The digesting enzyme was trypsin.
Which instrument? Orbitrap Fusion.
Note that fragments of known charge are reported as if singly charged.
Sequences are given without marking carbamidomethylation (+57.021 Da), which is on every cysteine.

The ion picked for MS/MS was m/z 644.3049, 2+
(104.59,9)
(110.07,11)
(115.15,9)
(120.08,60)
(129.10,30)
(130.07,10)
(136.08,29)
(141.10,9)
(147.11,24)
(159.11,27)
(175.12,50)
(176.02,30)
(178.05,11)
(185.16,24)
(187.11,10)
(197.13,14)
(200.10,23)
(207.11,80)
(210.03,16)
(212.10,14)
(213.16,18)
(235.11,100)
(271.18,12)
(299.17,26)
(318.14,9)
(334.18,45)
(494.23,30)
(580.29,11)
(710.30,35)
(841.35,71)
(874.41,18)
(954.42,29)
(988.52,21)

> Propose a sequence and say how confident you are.
SFVLMTDGFDR
Estimated confidence: 99%
Not ruled out: none

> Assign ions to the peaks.
b2 at 235.11, a2 at 207.11, y7 at 841.35, immonium F at 120.08, y1 at 175.12, b3 at 334.18, y6 at 710.30, y4 at 494.23, y8 at 954.42, internal VL-CO at 185.16, internal VL at 213.16